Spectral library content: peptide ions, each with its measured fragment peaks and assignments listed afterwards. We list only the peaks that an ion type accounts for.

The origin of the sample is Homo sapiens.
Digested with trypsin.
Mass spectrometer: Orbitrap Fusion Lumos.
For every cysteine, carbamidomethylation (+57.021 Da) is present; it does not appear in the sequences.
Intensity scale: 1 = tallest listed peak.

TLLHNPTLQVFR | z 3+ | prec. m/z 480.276
[175.119, 0.29] y1; [187.144, 1.00] a2; [215.139, 0.21] b2; [223.155, 0.06] int. LH-CO; [242.150, 0.13] int. LQ;
[251.150, 0.38] int. LH; [252.108, 0.16] int. HN; [305.160, 0.09] y2-NH3; [322.187, 0.21] y2; [364.231, 0.06] int. LLH;
[365.193, 0.24] int. LHN; [380.212, 0.13] b7-H2O^2; [421.255, 0.44] y3; [465.281, 0.09] b4; [532.289, 0.30] y4-NH3;
[549.313, 0.84] y4; [551.326, 0.05] a5; [562.295, 0.05] b5-NH3; [579.323, 0.33] b5; [662.395, 0.69] y5;
[759.411, 0.13] b7-H2O; [763.441, 0.12] y6; [777.423, 0.14] b7; [843.473, 0.09] y7-NH3; [860.493, 0.34] y7;
[974.533, 0.30] y8
Reliability: 0.99

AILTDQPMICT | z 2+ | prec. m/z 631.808
[120.065, 0.23] y1; [133.043, 0.47] immonium C(cam); [157.133, 0.67] a2; [185.128, 0.43] b2; [262.085, 0.33] y2-H2O;
[280.096, 1.00] y2; [298.212, 0.12] b3; [342.185, 0.26] int. PMI; [345.141, 0.12] int. TDQ; [393.182, 0.11] y3;
[458.226, 0.19] int. LTDQ; [502.218, 0.10] int. PMIC; [514.287, 0.09] b5; [621.275, 0.27] y5; [624.335, 0.08] b6-H2O;
[642.345, 0.26] b6; [852.429, 0.08] b8-H2O; [870.435, 0.16] b8
Reliability: 0.99

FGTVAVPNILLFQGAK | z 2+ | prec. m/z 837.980
[143.117, 0.02] int. VA-CO; [171.111, 0.05] int. VA; [201.122, 0.03] y2-NH3; [205.095, 0.05] b2; [212.101, 0.08] int. PN;
[254.149, 0.03] int. TVA-H2O; [272.159, 0.04] int. TVA; [276.133, 0.03] int. FQ; [288.133, 0.20] b3-H2O; [306.143, 0.12] b3;
[311.170, 0.06] int. VPN; [325.186, 0.14] int. PNI; [329.180, 0.09] int. GTVA; [377.219, 0.03] a4; [385.219, 0.03] y4-H2O;
[386.204, 0.04] y4-NH3; [387.201, 0.09] b4-H2O; [403.229, 0.09] y4; [405.212, 0.03] b4; [438.270, 0.12] int. PNIL;
[448.254, 0.07] a5; [458.239, 0.26] b5-H2O; [476.250, 0.11] b5; [550.298, 0.18] y5; [550.826, 0.03] y10^2;
[551.350, 0.09] int. PNILL; [557.307, 0.10] b6-H2O; [663.381, 0.13] y6; [698.422, 0.06] int. PNILLF; [776.465, 0.10] y7;
[889.547, 0.03] y8; [1003.589, 0.03] y9; [1083.621, 0.05] y10-NH3; [1100.645, 1.00] y10; [1199.712, 0.14] y11;
[1270.752, 0.15] y12
Reliability: 0.99